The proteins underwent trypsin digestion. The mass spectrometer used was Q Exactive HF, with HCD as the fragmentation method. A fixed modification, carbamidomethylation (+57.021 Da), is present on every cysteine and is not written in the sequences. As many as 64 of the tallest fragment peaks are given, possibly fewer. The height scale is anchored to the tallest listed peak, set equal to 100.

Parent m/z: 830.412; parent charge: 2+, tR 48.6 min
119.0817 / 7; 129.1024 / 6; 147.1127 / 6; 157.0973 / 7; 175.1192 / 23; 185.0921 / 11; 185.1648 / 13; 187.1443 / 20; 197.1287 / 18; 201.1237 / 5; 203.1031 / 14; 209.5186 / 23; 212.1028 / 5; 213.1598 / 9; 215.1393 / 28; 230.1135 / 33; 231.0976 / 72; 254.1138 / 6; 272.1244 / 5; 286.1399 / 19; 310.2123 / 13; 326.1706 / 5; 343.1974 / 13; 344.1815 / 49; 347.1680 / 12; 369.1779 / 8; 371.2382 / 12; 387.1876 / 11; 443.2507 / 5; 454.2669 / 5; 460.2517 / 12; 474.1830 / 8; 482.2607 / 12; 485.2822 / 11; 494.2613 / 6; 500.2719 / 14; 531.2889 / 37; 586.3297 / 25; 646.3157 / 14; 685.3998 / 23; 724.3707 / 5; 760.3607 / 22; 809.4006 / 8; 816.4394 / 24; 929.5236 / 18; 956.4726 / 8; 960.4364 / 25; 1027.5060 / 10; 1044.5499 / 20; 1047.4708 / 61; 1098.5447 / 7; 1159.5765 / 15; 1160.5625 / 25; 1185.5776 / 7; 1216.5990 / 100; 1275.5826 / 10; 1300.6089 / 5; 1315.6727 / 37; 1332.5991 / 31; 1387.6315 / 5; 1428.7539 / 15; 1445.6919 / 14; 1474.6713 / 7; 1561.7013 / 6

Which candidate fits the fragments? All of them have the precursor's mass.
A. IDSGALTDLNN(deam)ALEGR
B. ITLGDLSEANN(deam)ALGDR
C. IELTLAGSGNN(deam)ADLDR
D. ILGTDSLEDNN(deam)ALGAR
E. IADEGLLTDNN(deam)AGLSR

ITLGDLSEANN(deam)ALGDR, labeled B. How many b and y ions does each candidate match? 2 for A, 14 for B, 1 for C, 5 for D and 1 for E.

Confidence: 99%
Interpreted peaks:
  1047.4708 y10
  531.2889 y5
  1332.5991 y13
  215.1393 b2
  960.4364 y9
  1160.5625 y11
  175.1192 y1
  760.3607 y7
  187.1443 a2
  286.1399 internal LGD
  197.1287 b2-H2O
  500.2719 b5
  646.3157 y6
  1445.6919 y14
  310.2123 b3-H2O
  347.1680 y3
  482.2607 b5-H2O
  460.2517 y4
  387.1876 internal TLGD
  1275.5826 y12